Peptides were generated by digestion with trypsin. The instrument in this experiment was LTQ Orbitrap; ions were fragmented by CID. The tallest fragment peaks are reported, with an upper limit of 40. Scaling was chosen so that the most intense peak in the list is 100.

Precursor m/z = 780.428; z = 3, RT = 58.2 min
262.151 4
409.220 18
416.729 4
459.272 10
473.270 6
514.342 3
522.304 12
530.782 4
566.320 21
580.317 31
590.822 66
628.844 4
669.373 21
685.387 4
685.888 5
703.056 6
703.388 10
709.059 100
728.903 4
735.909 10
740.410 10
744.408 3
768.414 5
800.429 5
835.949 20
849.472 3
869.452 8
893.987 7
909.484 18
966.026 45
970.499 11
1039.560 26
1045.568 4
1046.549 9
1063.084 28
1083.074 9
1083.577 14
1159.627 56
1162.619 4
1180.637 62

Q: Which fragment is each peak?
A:
262.151	y2
409.220	y3
522.304	y4
580.317	b10²⁺
590.822	y10²⁺
628.844	b11²⁺
669.373	y5
685.387	b12²⁺
685.888	b12²⁺+i
709.059	y18³⁺
735.909	b13²⁺
740.410	y6
744.408	y13²⁺
800.429	b14²⁺
835.949	b15²⁺
869.452	y7
893.987	y15²⁺
909.484	b16²⁺
966.026	b17²⁺
970.499	y8
1039.560	b18²⁺
1046.549	b9
1063.084	y18²⁺
1083.074	b19²⁺
1083.577	y9
1159.627	b10
1162.619	y10-H2O
1180.637	y10

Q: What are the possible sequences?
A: DVPQIIWHGLPLTEAFLFSR - highly likely